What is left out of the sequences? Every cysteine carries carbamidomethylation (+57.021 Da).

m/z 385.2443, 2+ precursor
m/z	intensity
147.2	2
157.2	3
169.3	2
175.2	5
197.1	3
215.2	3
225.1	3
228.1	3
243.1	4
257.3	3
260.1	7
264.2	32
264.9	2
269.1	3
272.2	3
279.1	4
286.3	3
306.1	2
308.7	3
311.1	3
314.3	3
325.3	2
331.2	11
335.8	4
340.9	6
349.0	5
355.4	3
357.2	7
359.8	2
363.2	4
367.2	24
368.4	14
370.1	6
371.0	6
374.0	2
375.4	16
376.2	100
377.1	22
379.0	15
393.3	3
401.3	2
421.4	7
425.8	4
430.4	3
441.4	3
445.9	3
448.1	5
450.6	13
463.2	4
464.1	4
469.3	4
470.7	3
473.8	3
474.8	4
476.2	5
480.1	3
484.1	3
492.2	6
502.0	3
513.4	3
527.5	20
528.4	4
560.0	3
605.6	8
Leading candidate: EIPVAIK - 80%
Measured neutral mass: 768.474 Da
What each peak is: 147.2 is y1, 215.2 is a2, 225.1 is b2-H2O, 260.1 is y2, 264.2 is y5++, 331.2 is y3, 376.2 is precursor-H2O++, 492.2 is b5-H2O, 527.5 is y5, 528.4 is y5 M+1

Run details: In terms of species, the sample is from Mus musculus. Recorded for this sample: strain: 4T1; material: extracellular vesicles; treatment: paclitaxel; time: 72 h; medium: EV-depleted medium with 5% FBS. Spectra from LTQ Orbitrap Elite. Fragment m/z values are accurate only to about 0.5.